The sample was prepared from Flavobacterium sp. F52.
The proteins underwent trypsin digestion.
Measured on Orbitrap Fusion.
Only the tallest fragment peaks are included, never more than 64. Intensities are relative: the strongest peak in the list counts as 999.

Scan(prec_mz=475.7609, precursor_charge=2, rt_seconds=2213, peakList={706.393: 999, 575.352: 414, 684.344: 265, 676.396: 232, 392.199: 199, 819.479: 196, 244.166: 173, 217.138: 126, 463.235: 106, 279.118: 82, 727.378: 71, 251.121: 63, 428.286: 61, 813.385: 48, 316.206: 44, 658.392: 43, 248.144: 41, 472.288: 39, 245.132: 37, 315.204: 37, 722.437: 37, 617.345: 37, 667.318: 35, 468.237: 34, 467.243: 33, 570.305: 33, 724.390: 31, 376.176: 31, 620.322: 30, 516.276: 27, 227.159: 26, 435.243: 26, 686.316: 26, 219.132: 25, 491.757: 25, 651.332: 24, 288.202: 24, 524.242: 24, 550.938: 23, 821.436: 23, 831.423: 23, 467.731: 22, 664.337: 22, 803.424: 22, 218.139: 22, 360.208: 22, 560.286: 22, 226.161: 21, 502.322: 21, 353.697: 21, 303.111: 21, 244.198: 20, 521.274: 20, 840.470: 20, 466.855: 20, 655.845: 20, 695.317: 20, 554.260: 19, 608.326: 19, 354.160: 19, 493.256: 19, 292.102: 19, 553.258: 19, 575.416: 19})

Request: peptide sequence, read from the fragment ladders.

For precursor m/z 475.7609 and charge 2+: neutral mass 949.507 Da.

The y ladder begins at 19.018 (water plus a proton) and is read from the C-terminus:
y2 244.166: +225.148 = a mass that would fit K + P
y3 315.204: +71.038 = A
y4 428.286: +113.082 = L/I
y5 575.352: +147.066 = F
y6 706.393: +131.041 = M
y7 819.479: +113.086 = L/I
From the last y ion to the whole peptide (MH+): 131.04 = M

b ions in order from the N-terminus, measured from a proton (1.007):
b2 245.132: +244.125 = a mass that would fit F + P, or L/I + M
b3 376.176: +131.044 = M

That gives MLMFLA<gap 225.148>; these steps do not settle the rest. Read L as L or I.

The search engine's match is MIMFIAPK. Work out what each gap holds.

- PK: calculated 225.148, observed 225.148
The whole peptide comes to 949.513 Da, against 949.507 measured.

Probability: 99%
Fragment matches: 244.17 y_2; 315.20 y_3; 428.29 y_4; 575.35 y_5; 706.39 y_6; 353.70 y_6++; 819.48 y_7; 245.13 b_2; 376.18 b_3; 217.14 a_2; 467.24 prec-NH3++; 251.12 int MF-CO; 279.12 int MF; 392.20 int IMF; 463.24 int MFIA